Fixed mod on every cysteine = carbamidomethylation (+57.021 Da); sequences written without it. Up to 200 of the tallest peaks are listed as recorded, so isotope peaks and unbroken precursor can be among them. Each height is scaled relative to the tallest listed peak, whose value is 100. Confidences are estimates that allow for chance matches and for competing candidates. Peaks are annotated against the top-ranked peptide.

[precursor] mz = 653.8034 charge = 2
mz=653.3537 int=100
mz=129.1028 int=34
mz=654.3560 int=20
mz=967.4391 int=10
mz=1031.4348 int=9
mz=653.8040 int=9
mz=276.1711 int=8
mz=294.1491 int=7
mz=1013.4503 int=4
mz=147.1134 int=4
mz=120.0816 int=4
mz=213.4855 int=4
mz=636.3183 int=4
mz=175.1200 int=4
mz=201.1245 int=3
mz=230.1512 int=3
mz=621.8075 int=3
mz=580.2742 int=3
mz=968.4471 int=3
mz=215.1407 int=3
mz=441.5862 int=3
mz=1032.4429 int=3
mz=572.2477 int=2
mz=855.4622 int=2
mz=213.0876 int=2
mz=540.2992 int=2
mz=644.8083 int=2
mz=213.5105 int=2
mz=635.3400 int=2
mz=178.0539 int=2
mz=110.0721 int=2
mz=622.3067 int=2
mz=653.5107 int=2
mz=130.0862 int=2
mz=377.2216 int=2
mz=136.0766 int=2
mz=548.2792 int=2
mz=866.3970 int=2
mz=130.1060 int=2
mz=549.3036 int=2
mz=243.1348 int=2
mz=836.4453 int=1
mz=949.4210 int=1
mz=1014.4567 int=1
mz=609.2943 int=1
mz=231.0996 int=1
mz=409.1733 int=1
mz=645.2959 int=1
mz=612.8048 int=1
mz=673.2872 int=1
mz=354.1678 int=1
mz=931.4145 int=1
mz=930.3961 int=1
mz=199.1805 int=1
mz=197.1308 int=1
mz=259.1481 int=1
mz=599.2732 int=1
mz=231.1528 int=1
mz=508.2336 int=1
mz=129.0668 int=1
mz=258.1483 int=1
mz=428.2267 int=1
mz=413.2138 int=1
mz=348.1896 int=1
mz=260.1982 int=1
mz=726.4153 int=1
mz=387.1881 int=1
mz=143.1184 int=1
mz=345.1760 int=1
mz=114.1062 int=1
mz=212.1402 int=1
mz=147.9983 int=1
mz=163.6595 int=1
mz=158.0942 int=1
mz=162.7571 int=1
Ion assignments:
immonium F 120.0816
y1-H2O 129.1028
y1-NH3 130.0862
y1-H2O 13C 130.1060
immonium Y 136.0766
y1 147.1134
y2-CH4SO 230.1512
y2-CH4SO 13C 231.1528
b2-NH3 259.1481
b2 276.1711
y2 294.1491
y3-CH4SO 345.1760
b3 377.2216
y3 409.1733
y4 572.2477
y9^2 580.2742
y5-CH4SO 609.2943
precursor-CH4SO^2 621.8075
precursor-CH4SO^2 13C 622.3067
precursor-H2O^2 644.8083
precursor-NH3^2 645.2959
precursor^2 653.8040
y5 673.2872
y7-CH4SO 866.3970
y7 930.3961
y8-CH4SO 967.4391
y8-CH4SO 13C 968.4471
b8 1013.4503
b8 13C 1014.4567
y8 1031.4348
y8 13C 1032.4429
Likeliest peptide: FKTEQTYDM[Oxidation]K
Confidence: almost certain
Modifications: oxidation on M9 | Molecular formula: C57H87N13O20S | Theoretical neutral mass: 1305.5911 Da | Cleavages seen: 8 of 9 | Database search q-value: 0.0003 | Observed mass: 1305.592 Da | Residues the ladder does not order: E4-Q5

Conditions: Organism of origin: Danio rerio. Conditions of this sample: material: gastrointestinal tract. Digestion protease: trypsin. Instrument and fragmentation method: Q Exactive HF, HCD.